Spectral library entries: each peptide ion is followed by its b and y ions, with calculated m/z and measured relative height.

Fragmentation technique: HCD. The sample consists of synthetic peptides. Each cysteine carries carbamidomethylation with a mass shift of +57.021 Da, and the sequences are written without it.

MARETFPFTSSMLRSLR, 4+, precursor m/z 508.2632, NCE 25
175.12 15 y1
295.14 34 b5++
350.86 10 y9+++
359.19 8 b3
368.68 28 b6++
417.20 127 b7++
431.75 8 y7++
432.24 826 y11+++
475.27 118 y8++
481.26 27 y12+++
488.23 12 b4
490.74 13 b8++
525.79 626 y9++
589.28 171 b5
599.32 458 y10++
633.67 39 y16+++
647.85 999 y11++
736.34 508 b6
980.47 12 b8

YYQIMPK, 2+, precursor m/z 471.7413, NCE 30
147.11 109 y1
244.17 999 y2
308.68 7 y5++
327.13 145 b2
375.21 355 y3
390.21 30 y6++
455.19 153 b3
488.29 206 y4
616.35 598 y5
779.41 457 y6

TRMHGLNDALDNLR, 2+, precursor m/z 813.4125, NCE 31
175.12 354 y1
288.20 39 y2
402.25 417 y3
463.22 45 b8++
555.28 149 b10++
619.32 243 y11++
669.81 72 b12++
701.39 169 y6
726.36 39 b13++
925.43 194 b8
1100.57 67 y10
1109.55 999 b10
1224.58 168 b11
1237.63 393 y11

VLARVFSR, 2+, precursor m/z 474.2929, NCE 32
175.12 999 y1
213.16 530 b2
262.15 120 y2
284.20 68 b3
332.70 78 y5++
368.22 229 y6++
409.22 217 y3
424.76 160 y7++
440.30 225 b4
508.29 476 y4
539.37 110 b5
664.39 49 y5
686.43 190 b6
735.43 53 y6
773.47 427 b7

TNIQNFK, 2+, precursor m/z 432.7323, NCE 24
147.11 215 y1
216.10 898 b2
294.18 82 y2
325.19 74 y5++
329.18 130 b3
382.21 59 y6++
408.22 405 y3
536.28 588 y4
649.37 999 y5
763.41 266 y6

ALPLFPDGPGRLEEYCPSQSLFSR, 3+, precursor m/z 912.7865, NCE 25
175.12 8 y1
185.13 117 b2
262.15 12 y2
282.18 175 b3
395.27 180 b4
409.22 22 y3
461.24 94 y8++
522.30 8 y4
541.26 43 y9++
542.33 287 b5
609.34 24 y5
622.79 6 y10++
639.39 9 b6
687.31 3 y11++
737.39 17 y6
746.89 4 b14++
754.41 3 b7
811.43 6 b8
824.43 15 y7
828.43 6 b15++
886.43 4 y14++
908.44 13 b16++
921.48 165 y8
963.46 22 y16++
991.97 200 y17++
1049.49 34 y18++
1081.51 26 y9
1098.01 999 y19++
1171.55 227 y20++
1228.09 45 y21++
1244.57 13 y10
1276.62 172 y22++
1373.62 9 y11
1502.66 3 y12
1655.84 4 b15

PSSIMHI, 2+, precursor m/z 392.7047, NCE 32
132.10 29 y1
185.09 122 b2
269.16 999 y2
272.12 103 b3
327.16 28 b6++
385.21 160 b4
400.20 248 y3
513.29 44 y4
516.25 42 b5
600.32 92 y5
653.31 15 b6
687.35 238 y6

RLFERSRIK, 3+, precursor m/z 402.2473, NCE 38
147.11 317 y1
252.17 34 y4++
260.20 90 y2
270.19 999 b2
330.22 144 y5++
351.71 261 b5++
395.22 292 b6++
416.30 82 y3
417.26 811 b3
468.27 224 y7++
473.27 79 b7++
503.33 416 y4
524.82 357 y8++
529.81 175 b8++
546.30 517 b4
702.40 38 b5
789.44 142 b6

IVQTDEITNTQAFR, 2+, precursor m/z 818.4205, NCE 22
175.12 108 y1
213.16 252 b2
322.19 145 y2
341.22 406 b3
393.22 207 y3
442.27 124 b4
521.28 164 y4
540.28 10 y9++
557.29 152 b5
622.33 208 y5
686.34 271 b6
712.34 938 y12++
736.37 318 y6
761.88 153 y13++
799.42 225 b7
837.42 999 y7
900.47 71 b8
950.51 411 y8
1014.51 36 b9
1079.55 320 y9
1115.56 73 b10
1194.57 399 y10
1243.62 34 b11
1295.62 718 y11
1314.65 48 b12
1423.68 259 y12
1461.72 29 b13